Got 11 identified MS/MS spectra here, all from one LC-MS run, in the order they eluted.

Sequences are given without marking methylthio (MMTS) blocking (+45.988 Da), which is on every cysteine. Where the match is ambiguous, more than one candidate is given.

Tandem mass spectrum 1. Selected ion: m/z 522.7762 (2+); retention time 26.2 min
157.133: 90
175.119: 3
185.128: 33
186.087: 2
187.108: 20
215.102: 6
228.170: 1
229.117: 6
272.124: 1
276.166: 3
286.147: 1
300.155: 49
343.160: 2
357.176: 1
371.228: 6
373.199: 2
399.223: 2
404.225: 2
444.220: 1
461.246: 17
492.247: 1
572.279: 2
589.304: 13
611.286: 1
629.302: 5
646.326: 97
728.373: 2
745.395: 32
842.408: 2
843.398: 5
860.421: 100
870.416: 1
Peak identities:
| m/z | ion |
|---|---|
| 157.133 | a2 |
| 175.119 | y1 |
| 185.128 | b2 |
| 186.087 | GQ internal |
| 187.108 | DV-CO internal |
| 215.102 | DV internal |
| 229.117 | ID internal |
| 272.124 | DVG internal |
| 276.166 | y2 |
| 286.147 | y5-H2O^2 |
| 300.155 | b3 |
| 371.228 | a4 |
| 373.199 | y7^2 |
| 399.223 | b4 |
| 404.225 | y3 |
| 444.220 | y4-NH3 |
| 461.246 | y4 |
| 572.279 | y5-NH3 |
| 589.304 | y5 |
| 629.302 | y6-NH3 |
| 646.326 | y6 |
| 728.373 | y7-NH3 |
| 745.395 | y7 |
| 842.408 | y8-H2O |
| 843.398 | y8-NH3 |
| 860.421 | y8 |
Candidates, best first:
1. AIDVGQGQTR	99%

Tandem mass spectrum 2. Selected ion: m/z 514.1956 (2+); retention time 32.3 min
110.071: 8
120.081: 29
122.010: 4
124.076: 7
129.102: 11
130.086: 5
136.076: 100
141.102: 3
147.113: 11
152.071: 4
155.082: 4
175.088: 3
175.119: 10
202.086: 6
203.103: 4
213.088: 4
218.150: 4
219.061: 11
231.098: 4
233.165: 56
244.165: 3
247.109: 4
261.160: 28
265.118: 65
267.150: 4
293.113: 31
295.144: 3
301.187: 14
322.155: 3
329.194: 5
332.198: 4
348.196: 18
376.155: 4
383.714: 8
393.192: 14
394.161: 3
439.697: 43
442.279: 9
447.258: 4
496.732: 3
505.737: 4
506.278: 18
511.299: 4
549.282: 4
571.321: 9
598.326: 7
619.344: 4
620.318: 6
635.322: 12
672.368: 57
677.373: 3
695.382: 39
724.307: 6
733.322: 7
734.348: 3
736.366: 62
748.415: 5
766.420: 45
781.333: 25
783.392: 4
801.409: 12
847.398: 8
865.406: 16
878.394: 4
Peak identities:
| m/z | ion |
|---|---|
| 122.010 | a1 |
| 129.102 | y1-H2O |
| 130.086 | y1-NH3 |
| 147.113 | y1 |
| 218.150 | y2 |
| 219.061 | a2 |
| 439.697 | y8^2 |
| 447.258 | y4 |
| 724.307 | y6 |
| 781.333 | y7 |
| 878.394 | y8 |
Candidates, best first:
1. CPGCQTQAK	90%

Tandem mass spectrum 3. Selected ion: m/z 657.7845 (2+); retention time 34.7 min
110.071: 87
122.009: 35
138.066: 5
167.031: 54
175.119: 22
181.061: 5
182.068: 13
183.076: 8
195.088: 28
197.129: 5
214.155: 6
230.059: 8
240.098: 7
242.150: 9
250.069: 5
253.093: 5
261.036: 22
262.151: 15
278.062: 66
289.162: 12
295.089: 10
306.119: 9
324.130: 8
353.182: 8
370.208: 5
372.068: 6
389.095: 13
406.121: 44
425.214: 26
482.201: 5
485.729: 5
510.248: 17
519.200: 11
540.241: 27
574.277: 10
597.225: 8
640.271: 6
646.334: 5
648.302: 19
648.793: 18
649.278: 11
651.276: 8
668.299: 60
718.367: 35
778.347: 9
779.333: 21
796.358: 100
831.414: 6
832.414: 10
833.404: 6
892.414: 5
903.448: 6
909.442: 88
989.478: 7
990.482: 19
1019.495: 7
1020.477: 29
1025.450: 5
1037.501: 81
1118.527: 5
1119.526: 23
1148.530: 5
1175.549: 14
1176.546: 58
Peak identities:
| m/z | ion |
|---|---|
| 122.009 | a1 |
| 175.119 | y1 |
| 214.155 | QL-CO internal |
| 242.150 | QL internal |
| 250.069 | a2 |
| 261.036 | b2-NH3 |
| 262.151 | y2 |
| 278.062 | b2 |
| 370.208 | QQL internal |
| 389.095 | b3-NH3 |
| 406.121 | b3 |
| 425.214 | y3 |
| 510.248 | y8-H2O^2 |
| 519.200 | b4 |
| 540.241 | y4 |
| 574.277 | y9-H2O^2 |
| 651.276 | y5-NH3 |
| 668.299 | y5 |
| 778.347 | y6-H2O |
| 779.333 | y6-NH3 |
| 796.358 | y6 |
| 892.414 | y7-NH3 |
| 909.442 | y7 |
| 1019.495 | y8-H2O |
| 1020.477 | y8-NH3 |
| 1037.501 | y8 |
| 1148.530 | y9-NH3 |
Candidates, best first:
1. CQQLQQDYSR	99%
Probably co-isolated: HGESAWNLENR (2+), giving b2 195.088, y2 289.162, b3 324.130, b5 482.201, y6 831.414, y8 989.478, y9 1118.527, y10 1175.549

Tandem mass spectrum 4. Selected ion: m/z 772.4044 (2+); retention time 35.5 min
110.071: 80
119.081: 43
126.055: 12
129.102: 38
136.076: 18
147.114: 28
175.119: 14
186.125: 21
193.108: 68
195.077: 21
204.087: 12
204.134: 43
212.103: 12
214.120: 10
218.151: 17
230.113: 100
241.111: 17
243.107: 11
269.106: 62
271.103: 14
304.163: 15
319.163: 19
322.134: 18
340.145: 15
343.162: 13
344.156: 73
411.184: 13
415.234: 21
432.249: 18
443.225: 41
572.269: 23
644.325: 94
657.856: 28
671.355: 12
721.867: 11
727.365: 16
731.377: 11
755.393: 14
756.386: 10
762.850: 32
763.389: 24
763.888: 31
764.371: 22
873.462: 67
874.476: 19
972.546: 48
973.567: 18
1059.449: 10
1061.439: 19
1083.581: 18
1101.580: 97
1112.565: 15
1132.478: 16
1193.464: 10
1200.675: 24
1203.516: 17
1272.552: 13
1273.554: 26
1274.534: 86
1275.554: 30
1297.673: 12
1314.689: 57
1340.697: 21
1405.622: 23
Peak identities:
| m/z | ion |
|---|---|
| 129.102 | y1-H2O |
| 147.114 | y1 |
| 186.125 | y2-H2O |
| 204.134 | y2 |
| 212.103 | b2-H2O |
| 214.120 | NV internal |
| 230.113 | b2 |
| 243.107 | QN internal |
| 319.163 | y3 |
| 343.162 | NVE internal |
| 344.156 | b3 |
| 415.234 | a4 |
| 432.249 | y4 |
| 443.225 | b4 |
| 572.269 | b5 |
| 644.325 | y6 |
| 657.856 | y12^2 |
| 721.867 | y13^2 |
| 755.393 | y7-NH3 |
| 763.389 | precursor-H2O^2 |
| 763.888 | precursor-NH3^2 |
| 873.462 | y8 |
| 972.546 | y9 |
| 1083.581 | y10-H2O |
| 1101.580 | y10 |
| 1112.565 | b10 |
| 1297.673 | y12-NH3 |
| 1314.689 | y12 |
Candidates, best first:
1. TQNVEVTKPDIDGK	99%

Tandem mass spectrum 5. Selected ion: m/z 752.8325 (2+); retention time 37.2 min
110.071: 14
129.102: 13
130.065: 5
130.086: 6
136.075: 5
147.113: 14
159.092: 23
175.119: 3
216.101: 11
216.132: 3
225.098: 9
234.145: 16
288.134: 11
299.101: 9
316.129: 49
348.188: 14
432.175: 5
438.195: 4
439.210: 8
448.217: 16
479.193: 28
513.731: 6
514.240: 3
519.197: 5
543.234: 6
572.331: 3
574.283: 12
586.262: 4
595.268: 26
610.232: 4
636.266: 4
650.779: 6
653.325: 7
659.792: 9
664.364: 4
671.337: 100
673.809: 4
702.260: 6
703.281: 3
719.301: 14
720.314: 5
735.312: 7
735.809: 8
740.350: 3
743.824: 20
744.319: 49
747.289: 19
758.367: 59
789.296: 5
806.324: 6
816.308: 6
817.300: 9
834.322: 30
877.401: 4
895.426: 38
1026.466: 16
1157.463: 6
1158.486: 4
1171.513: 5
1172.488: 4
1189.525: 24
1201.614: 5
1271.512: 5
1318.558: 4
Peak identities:
| m/z | ion |
|---|---|
| 110.071 | imm(H) |
| 129.102 | y1-H2O |
| 130.086 | y1-NH3 |
| 136.075 | imm(Y) |
| 147.113 | y1 |
| 159.092 | imm(W) |
| 216.132 | y2-H2O |
| 225.098 | HS internal |
| 234.145 | y2 |
| 288.134 | a2 |
| 316.129 | b2 |
| 348.188 | y3 |
| 438.195 | PPEN internal |
| 439.210 | y8-H2O^2 |
| 448.217 | y8^2 |
| 479.193 | b3 |
| 513.731 | y9^2 |
| 574.283 | y5 |
| 586.262 | y10-H2O^2 |
| 595.268 | y10^2 |
| 610.232 | b4 |
| 636.266 | b10^2 |
| 650.779 | y11-H2O^2 |
| 653.325 | y6-H2O |
| 659.792 | y11^2 |
| 671.337 | y6 |
| 719.301 | a5 |
| 740.350 | y7-H2O |
| 743.824 | precursor-H2O^2 |
| 744.319 | precursor-NH3^2 |
| 747.289 | b5 |
| 758.367 | y7 |
| 806.324 | a6 |
| 816.308 | b6-H2O |
| 834.322 | b6 |
| 895.426 | y8 |
| 1026.466 | y9 |
| 1157.463 | b9 |
| 1171.513 | y10-H2O |
| 1189.525 | y10 |
| 1271.512 | b10 |
| 1318.558 | y11 |
Candidates, best first:
1. WEYMHSPPENSK	99%

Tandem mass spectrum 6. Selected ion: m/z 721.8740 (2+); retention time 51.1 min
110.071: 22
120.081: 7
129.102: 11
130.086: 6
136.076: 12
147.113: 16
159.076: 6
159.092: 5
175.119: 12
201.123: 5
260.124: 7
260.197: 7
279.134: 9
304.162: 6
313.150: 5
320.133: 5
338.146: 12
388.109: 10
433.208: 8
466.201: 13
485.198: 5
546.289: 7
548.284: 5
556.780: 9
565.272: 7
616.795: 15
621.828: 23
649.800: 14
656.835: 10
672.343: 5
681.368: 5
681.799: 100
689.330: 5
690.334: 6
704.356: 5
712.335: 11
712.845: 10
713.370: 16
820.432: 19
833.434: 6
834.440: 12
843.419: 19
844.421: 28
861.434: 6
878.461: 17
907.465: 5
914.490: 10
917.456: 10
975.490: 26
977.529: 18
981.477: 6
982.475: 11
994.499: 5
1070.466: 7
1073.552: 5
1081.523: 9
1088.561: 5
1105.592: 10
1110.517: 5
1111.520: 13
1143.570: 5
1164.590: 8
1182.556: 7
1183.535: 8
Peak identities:
| m/z | ion |
|---|---|
| 110.071 | imm(H) |
| 120.081 | imm(F) |
| 129.102 | y1-H2O |
| 130.086 | y1-NH3 |
| 147.113 | y1 |
| 260.197 | y2 |
| 320.133 | b3-H2O |
| 338.146 | b3 |
| 433.208 | DGFL internal |
| 466.201 | b4 |
| 565.272 | b5 |
| 621.828 | y11^2 |
| 861.434 | y8-NH3 |
| 878.461 | y8 |
| 977.529 | y9 |
| 1088.561 | y10-NH3 |
| 1105.592 | y10 |
| 1183.535 | b11 |
Candidates, best first:
1. AEHQVGEDGFLLK	99%

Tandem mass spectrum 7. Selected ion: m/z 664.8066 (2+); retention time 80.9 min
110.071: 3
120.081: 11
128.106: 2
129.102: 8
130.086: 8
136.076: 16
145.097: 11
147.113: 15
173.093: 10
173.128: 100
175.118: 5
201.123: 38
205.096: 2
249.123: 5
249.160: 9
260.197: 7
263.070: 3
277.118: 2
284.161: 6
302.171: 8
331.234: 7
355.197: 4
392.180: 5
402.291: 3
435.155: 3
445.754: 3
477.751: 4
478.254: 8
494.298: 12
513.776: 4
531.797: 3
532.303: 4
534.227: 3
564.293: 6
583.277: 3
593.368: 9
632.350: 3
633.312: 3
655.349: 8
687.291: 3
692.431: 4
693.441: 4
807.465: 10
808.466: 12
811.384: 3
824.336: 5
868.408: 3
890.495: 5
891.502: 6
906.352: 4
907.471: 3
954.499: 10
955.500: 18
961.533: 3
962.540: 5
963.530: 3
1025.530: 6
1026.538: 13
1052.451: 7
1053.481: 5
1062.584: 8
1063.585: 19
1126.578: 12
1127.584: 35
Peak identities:
| m/z | ion |
|---|---|
| 110.071 | imm(H) |
| 129.102 | y1-H2O |
| 130.086 | y1-NH3 |
| 136.076 | imm(Y) |
| 147.113 | y1 |
| 249.160 | a2 |
| 260.197 | y2 |
| 392.180 | b3 |
| 583.277 | y9^2 |
| 687.291 | y5 |
| 824.336 | y6 |
| 906.352 | b7 |
| 1052.451 | y8 |
Candidates, best first:
1. YLDLHDCYLK	90%
Probably co-isolated: TVTAM[+15.9949]DVVYALK (2+), giving b2 201.123, b3 302.171, y3 331.234, y4 494.298, y5 593.368, y6 692.431, y7 807.465, y8 954.499, y9 1025.530, y10 1126.578

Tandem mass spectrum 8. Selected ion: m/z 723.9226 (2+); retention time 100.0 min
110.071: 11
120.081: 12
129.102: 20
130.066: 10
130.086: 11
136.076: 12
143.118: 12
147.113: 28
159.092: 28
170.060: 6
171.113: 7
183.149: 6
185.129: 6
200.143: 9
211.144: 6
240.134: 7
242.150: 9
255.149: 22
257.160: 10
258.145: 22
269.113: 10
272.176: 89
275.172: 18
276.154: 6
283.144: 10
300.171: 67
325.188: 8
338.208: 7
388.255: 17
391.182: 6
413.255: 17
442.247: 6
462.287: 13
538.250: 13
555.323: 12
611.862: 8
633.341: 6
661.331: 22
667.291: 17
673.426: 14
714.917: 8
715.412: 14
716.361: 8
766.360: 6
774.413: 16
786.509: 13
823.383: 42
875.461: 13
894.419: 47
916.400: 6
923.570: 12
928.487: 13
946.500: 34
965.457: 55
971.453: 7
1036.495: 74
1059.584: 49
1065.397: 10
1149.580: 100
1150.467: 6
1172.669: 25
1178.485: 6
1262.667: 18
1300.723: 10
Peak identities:
| m/z | ion |
|---|---|
| 110.071 | imm(H) |
| 129.102 | y1-H2O |
| 130.086 | y1-NH3 |
| 147.113 | y1 |
| 257.160 | y2-H2O |
| 258.145 | y2-NH3 |
| 275.172 | y2 |
| 338.208 | b3 |
| 388.255 | y3 |
| 462.287 | y8^2 |
| 555.323 | y10^2 |
| 611.862 | y11^2 |
| 661.331 | b6 |
| 673.426 | y6 |
| 714.917 | precursor-H2O^2 |
| 715.412 | precursor-NH3^2 |
| 774.413 | b7 |
| 786.509 | y7 |
| 875.461 | b8 |
| 923.570 | y8 |
| 928.487 | b9-H2O |
| 946.500 | b9 |
| 1059.584 | b10 |
| 1172.669 | b11 |
| 1300.723 | b12 |
Candidates, best first:
1. [-17.0265]-QLLGEHLTAILQK	99%
Probably co-isolated: WLLAAAGVEFDEK (2+), giving y2 276.154, b2 300.171, y3 391.182, b3 413.255, y4 538.250, y5 667.291, y6 766.360, y7 823.383, y8 894.419, y9 965.457, y10 1036.495, y11 1149.580, y12 1262.667

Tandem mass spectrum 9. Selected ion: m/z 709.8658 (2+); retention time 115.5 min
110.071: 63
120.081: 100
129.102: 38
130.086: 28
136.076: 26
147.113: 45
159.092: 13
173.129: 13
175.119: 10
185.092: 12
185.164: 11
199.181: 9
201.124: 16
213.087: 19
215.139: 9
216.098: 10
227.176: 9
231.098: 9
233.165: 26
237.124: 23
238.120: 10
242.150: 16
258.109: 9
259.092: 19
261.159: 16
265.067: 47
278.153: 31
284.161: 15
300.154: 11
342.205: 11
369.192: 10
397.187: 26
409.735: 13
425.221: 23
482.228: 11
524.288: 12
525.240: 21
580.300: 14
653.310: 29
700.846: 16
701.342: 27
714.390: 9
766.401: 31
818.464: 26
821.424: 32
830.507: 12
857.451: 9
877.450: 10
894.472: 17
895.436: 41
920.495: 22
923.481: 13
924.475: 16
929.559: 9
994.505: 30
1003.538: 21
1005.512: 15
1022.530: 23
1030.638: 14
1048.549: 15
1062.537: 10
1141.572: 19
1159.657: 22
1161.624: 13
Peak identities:
| m/z | ion |
|---|---|
| 136.076 | imm(Y) |
| 175.119 | y1 |
| 425.221 | y3 |
| 524.288 | y4 |
| 700.846 | precursor-H2O^2 |
| 701.342 | precursor-NH3^2 |
| 766.401 | b7 |
| 877.450 | b8-H2O |
| 895.436 | b8 |
| 920.495 | y8 |
| 994.505 | b9 |
Candidates, best first:
1. MNRPAPVEVSYR	90%

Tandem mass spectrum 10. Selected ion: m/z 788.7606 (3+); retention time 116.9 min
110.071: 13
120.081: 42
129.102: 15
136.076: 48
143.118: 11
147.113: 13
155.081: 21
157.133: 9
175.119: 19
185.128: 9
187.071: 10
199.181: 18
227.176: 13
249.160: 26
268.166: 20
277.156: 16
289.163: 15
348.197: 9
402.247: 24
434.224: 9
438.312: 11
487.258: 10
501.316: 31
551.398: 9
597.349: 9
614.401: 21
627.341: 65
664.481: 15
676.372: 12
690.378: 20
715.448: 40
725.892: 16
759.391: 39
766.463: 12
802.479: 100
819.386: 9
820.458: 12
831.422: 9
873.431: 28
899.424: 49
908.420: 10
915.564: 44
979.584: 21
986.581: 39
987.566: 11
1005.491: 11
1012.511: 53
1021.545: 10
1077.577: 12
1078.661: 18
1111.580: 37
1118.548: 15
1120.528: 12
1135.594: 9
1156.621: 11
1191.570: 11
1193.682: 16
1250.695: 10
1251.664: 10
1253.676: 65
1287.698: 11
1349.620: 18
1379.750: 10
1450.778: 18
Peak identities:
| m/z | ion |
|---|---|
| 110.071 | imm(H) |
| 120.081 | imm(F) |
| 129.102 | y1-H2O |
| 147.113 | y1 |
| 268.166 | PGI internal |
| 434.224 | y4 |
| 627.341 | y12^2 |
| 759.391 | y7 |
| 873.431 | y8 |
| 899.424 | b8 |
| 1012.511 | b9 |
| 1111.580 | b10 |
| 1156.621 | y11 |
| 1253.676 | y12 |
Candidates, best first:
1. IDHLSFGELVPGIINPLDGTEK	90%

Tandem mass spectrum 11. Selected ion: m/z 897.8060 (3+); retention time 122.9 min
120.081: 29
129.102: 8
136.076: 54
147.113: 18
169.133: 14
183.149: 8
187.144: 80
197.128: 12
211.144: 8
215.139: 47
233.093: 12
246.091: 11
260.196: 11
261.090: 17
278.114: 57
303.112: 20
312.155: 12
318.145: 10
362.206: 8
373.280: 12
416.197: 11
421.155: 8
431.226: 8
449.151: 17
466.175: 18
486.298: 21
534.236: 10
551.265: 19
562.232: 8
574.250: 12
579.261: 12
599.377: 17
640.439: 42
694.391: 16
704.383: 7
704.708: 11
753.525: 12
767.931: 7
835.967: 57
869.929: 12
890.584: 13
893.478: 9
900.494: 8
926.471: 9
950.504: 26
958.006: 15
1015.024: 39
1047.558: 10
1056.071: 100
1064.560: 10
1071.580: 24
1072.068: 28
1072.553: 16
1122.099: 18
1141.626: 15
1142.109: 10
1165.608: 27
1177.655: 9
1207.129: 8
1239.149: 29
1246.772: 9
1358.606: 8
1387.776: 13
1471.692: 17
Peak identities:
| m/z | ion |
|---|---|
| 120.081 | imm(F) |
| 129.102 | y1-H2O |
| 147.113 | y1 |
| 187.144 | a2 |
| 197.128 | b2-H2O |
| 215.139 | b2 |
| 362.206 | b3 |
| 431.226 | b4-H2O |
| 486.298 | y4 |
| 599.377 | y5 |
| 835.967 | y15^2 |
| 893.478 | y16^2 |
| 950.504 | y17^2 |
| 1015.024 | y18^2 |
| 1122.099 | y20^2 |
| 1165.608 | y21^2 |
| 1239.149 | y22^2 |
Candidates, best first:
1. TIFSTLENDPLFARPFGADLPLEK	90%

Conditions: The sample comes from Rattus norvegicus. Conditions of this sample: strain: BXH6 recombinant inbred; material: liver; genotype: Tuft1 nonsense mutant. Digestion of the proteins employed trypsin. For these measurements the instrument was Orbitrap Exploris 480 and fragmentation was done by HCD.